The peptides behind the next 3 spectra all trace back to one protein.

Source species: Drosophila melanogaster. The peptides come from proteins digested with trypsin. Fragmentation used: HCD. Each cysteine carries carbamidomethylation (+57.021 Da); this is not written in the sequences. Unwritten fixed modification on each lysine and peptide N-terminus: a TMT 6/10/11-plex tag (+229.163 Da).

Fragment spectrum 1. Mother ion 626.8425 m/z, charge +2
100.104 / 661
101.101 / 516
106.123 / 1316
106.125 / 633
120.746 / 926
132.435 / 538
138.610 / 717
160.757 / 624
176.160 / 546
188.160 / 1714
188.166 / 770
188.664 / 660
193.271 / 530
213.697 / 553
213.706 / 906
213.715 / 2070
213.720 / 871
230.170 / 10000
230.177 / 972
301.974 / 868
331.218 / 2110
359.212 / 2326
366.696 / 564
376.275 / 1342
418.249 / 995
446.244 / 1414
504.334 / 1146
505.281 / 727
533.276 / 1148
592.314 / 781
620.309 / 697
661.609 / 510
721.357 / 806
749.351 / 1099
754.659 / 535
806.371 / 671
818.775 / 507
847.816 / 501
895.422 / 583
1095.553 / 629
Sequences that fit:
  ESSSEGAK | 0.99
Assigned peaks: {"intact tag": 230.170, "a1": 331.218, "b1": 359.212, "y1": 376.275, "a2": 418.249, "b2": 446.244, "y3": 504.334, "a3": 505.281, "b3": 533.276, "a4": 592.314, "b4": 620.309, "a5": 721.357, "b5": 749.351, "b6": 806.371}

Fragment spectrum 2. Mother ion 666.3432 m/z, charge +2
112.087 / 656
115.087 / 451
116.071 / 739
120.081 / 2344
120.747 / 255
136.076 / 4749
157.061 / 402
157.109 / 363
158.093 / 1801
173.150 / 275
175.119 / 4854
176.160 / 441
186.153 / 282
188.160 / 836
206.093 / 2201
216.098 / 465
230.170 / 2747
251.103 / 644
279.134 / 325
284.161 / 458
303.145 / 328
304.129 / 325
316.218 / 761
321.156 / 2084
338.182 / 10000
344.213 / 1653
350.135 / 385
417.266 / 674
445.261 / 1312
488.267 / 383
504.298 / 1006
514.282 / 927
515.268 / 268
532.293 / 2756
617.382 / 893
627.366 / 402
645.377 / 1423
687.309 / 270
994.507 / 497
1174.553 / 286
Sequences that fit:
  NTSIFSDYR | 0.99
Assigned peaks: {"Imm-R-NH3": 112.087, "Imm-F": 120.081, "Imm-Y": 136.076, "y1-H2O": 157.109, "y1-NH3": 158.093, "y1": 175.119, "intact tag": 230.170, "a1": 316.218, "y2-NH3": 321.156, "y2": 338.182, "b1": 344.213, "int FSD": 350.135, "a2": 417.266, "b2": 445.261, "a3": 504.298, "b3-H2O": 514.282, "b3-NH3": 515.268, "b3": 532.293, "a4": 617.382, "b4-H2O": 627.366, "b4": 645.377, "y5": 687.309, "b7": 994.507}

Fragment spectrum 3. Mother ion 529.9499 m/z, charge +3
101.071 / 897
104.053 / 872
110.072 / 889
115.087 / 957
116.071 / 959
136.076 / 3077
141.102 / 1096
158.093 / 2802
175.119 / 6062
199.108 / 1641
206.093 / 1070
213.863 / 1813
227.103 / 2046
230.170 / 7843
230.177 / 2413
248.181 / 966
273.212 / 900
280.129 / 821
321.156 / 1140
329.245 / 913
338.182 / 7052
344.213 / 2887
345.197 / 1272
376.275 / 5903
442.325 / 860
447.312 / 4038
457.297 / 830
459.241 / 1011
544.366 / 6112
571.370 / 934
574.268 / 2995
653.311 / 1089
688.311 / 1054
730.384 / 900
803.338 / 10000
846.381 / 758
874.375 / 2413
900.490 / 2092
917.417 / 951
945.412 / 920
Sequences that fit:
  DNDGGDAAVPAK | 0.99
Assigned peaks: {"intact tag": 230.170, "b1": 345.197, "y1": 376.275, "y2": 447.312, "b2": 459.241, "y3": 544.366, "b3": 574.268, "b5": 688.311, "b6": 803.338, "a7": 846.381, "b7": 874.375, "a8": 917.417, "b8": 945.412}

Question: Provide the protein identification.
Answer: Ribosomal L1 domain-containing protein CG13096 (CG13096, Q9VLK2).

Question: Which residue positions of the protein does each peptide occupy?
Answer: NTSIFSDYR (294-302), DNDGGDAAVPAK (584-595), ESSSEGAK (600-607).

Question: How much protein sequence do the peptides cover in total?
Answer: 29 of 681 residues, which is 4%.